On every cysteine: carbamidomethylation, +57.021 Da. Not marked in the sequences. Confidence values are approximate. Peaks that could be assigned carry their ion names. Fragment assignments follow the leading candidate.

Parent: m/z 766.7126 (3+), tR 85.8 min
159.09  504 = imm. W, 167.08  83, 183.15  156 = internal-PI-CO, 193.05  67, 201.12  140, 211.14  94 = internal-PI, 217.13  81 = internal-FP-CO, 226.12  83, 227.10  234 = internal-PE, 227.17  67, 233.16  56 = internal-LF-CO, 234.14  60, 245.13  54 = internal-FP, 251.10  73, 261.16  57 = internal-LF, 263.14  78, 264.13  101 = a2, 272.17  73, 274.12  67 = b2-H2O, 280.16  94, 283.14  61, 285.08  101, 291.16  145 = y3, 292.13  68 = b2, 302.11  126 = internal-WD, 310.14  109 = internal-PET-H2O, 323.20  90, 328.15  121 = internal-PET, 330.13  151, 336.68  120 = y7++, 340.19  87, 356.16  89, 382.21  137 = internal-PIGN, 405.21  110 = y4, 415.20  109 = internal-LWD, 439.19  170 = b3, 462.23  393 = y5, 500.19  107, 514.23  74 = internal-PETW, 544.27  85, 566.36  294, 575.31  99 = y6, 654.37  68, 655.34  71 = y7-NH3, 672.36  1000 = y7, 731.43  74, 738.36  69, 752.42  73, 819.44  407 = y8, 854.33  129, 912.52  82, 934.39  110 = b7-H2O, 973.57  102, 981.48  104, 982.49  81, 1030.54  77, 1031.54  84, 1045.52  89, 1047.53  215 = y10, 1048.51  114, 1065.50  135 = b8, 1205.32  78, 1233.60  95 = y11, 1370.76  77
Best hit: QYFPETWLWDLFPIGNSGK
Conf.: 0.99
PTMs: none
Theoretical neutral mass: 2297.1157 Da
Matched intensity: 62%
Backbone bonds with an ion: 10 of 18
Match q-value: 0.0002
From protein: Alpha-2-macroglobulin-like protein 1 (A2ML1, A8K2U0)
Position in protein: 731-749
Protein's organism: Homo sapiens
Precursor neutral mass: 2297.116 Da
Residues whose order the peaks leave open: Q1-Y2, P4-L8, D10-L11, S17-K19

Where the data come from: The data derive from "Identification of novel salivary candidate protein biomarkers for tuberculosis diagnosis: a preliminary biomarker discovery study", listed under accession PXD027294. Taxonomy: Homo sapiens. The sample: material: saliva. Digestion: trypsin. Instrument: Q Exactive; fragmentation: HCD.